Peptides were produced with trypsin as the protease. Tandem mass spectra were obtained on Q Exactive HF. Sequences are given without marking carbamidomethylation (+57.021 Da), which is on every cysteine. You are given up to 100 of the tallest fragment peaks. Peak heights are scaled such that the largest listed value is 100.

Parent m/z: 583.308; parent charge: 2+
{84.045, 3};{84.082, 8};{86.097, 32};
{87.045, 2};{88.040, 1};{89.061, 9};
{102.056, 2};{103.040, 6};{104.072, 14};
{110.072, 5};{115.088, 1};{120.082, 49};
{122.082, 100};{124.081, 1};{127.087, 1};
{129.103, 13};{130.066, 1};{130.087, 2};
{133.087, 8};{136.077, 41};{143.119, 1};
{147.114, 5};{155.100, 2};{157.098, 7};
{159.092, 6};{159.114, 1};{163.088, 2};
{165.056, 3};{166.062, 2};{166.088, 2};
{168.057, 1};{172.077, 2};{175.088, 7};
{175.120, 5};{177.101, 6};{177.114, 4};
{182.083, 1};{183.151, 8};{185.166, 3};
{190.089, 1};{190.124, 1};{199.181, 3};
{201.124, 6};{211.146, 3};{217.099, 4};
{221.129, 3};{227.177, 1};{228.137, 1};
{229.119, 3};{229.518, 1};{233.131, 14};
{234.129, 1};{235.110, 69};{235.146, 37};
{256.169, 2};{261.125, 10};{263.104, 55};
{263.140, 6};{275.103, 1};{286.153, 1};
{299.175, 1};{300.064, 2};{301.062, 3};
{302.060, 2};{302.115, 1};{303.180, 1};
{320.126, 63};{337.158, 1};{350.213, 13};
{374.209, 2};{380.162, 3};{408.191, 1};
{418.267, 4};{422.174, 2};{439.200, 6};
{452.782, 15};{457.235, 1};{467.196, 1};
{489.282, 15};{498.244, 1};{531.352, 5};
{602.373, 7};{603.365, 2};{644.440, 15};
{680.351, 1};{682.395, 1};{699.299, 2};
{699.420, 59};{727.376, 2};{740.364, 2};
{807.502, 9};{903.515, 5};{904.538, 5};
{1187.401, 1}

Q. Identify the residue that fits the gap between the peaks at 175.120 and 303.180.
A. Between the peaks lies a gap of 128.060, matching glutamine (Q), for which the residue mass is 128.059.

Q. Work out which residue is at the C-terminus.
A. R, that is, arginine.

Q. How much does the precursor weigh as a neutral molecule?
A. A neutral mass of 1164.601 Da follows from (m/z − 1.00728) × 2.

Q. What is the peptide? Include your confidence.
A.
#1 DFGFPLSVQR (0.99)

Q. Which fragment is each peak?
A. {"y1+": 175.120, "y2+": 303.180, "y4+": 489.282, "y6+": 699.420, "y6++": 350.213, "y8+": 903.515, "b2+": 263.104, "b3+": 320.126, "b4+": 467.196, "y2-NH3+": 286.153, "y6-NH3+": 682.395, "b3-H2O+": 302.115, "a1+": 88.040, "a2+": 235.110, "a4+": 439.200, "int. PL-CO": 183.151, "int. LS": 201.124, "int. PL": 211.146, "int. VQ": 228.137, "imm Q-NH3": 84.045, "imm L/I": 86.097, "imm F": 120.082}